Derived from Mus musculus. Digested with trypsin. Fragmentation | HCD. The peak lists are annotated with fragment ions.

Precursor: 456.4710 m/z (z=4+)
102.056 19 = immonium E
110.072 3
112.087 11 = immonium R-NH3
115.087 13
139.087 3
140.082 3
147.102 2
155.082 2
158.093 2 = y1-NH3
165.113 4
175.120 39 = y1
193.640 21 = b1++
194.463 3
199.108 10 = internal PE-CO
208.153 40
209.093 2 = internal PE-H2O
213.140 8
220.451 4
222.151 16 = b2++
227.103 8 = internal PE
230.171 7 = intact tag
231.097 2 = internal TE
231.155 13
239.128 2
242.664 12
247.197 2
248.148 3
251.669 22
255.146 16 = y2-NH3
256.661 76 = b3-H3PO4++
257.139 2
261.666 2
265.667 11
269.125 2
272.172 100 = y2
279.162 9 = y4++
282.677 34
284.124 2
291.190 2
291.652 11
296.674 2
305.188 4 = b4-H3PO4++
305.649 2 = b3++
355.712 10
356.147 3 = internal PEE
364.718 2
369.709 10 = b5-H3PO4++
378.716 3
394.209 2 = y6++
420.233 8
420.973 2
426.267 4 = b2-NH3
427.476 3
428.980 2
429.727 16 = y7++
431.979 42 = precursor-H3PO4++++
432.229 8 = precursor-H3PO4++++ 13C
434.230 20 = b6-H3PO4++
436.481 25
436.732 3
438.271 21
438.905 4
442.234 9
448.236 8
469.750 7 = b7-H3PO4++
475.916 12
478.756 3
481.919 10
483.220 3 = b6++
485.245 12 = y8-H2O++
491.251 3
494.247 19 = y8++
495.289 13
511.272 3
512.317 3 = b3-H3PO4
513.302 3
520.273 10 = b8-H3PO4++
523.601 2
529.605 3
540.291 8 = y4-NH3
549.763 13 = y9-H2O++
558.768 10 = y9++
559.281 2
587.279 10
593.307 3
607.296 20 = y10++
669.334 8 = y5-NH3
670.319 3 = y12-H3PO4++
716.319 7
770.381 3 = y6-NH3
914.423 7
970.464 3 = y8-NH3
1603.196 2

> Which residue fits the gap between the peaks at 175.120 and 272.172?
The observed gap, 97.052, agrees with the residue mass of proline (P), 97.053.

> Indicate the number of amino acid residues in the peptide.
Number of residues: 13.

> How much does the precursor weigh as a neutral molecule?
The neutral mass is 1821.855 Da, from (m/z − 1.00728) × 4.

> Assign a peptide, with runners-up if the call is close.
[TMT6plex]-RGS[Phospho]PEEATEREPR
Reliability: near certain
Alternatives: none

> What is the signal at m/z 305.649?
m/z 305.649 is due to b3++, that is, the first 3 residues (RGS), charge 2+.